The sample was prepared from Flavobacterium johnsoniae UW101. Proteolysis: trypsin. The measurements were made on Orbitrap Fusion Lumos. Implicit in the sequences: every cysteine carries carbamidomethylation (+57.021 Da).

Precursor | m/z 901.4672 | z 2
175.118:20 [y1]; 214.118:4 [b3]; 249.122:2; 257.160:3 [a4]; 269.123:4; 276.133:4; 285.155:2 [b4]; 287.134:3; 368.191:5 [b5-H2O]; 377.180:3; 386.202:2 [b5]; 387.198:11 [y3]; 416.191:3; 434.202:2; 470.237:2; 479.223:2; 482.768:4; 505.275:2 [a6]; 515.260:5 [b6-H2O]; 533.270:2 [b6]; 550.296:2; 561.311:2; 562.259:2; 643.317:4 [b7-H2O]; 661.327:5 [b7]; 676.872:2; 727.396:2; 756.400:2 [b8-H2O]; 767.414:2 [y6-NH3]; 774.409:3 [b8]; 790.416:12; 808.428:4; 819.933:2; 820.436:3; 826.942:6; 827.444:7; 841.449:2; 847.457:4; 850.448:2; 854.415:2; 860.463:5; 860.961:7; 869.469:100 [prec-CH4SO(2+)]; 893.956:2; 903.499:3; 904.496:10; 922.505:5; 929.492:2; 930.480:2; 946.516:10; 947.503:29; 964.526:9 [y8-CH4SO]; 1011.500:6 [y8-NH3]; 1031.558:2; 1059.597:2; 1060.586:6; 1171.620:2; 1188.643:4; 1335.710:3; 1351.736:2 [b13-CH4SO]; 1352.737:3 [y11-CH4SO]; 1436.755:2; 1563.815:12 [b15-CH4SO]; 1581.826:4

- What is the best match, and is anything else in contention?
  * VGGATFQIPM(+15.99)QIRPDR: confident

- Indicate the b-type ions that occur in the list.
  b3, b4, b5, b6, b7 and b8.

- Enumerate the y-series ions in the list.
  y1 and y3.

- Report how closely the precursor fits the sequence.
  The calculated m/z is 901.4725, so the error is -5.9 ppm.

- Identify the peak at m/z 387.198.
  What appears at m/z 387.198 is y3, namely the last 3 residues (PDR), charge 1+.